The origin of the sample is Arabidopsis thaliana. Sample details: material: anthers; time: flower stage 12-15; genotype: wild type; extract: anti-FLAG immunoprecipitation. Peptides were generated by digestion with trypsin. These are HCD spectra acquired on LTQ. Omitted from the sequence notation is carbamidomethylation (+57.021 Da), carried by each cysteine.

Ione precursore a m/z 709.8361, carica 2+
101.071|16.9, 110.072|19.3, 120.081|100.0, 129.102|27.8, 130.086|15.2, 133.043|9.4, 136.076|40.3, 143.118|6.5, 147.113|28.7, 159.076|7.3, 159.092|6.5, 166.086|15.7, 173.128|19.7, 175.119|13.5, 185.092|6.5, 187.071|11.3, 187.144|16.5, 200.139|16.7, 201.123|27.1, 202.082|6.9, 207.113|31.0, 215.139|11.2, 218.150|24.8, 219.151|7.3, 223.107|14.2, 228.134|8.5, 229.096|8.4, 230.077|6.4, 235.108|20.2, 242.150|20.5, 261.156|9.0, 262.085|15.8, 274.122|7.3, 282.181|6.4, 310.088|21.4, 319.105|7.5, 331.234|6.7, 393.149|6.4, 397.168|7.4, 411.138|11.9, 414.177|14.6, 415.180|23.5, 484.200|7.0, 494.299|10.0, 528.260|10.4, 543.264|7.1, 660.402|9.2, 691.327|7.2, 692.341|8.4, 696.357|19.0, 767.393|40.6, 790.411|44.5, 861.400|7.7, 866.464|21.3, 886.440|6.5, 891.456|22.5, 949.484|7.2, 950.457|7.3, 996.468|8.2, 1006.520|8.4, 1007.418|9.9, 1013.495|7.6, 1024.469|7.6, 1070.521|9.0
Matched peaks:
mz,ion
120.081,imm(F)
129.102,y1-H2O
130.086,y1-NH3
136.076,imm(Y)
147.113,y1
159.076,AS internal
200.139,y2-H2O
201.123,y2-NH3
202.082,SN internal
207.113,a2
218.150,y2
235.108,b2
319.105,NGM[+15.9949] internal
331.234,y3
494.299,y4
696.357,y6
767.393,y7
866.464,y8
996.468,y9-NH3
1006.520,y10-CH4SO
1013.495,y9
1070.521,y10
Ranking:
- FSNGM[+15.9949]VASDYLAK - 0.99
Formula: C62H95N15O21S
Monoisotopic mass: 1417.6548 Da
Precursor error: +2.0 ppm
Intensity explained: 49%
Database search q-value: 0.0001
Order not fixed by the main ion series: F1-S2, S8-D9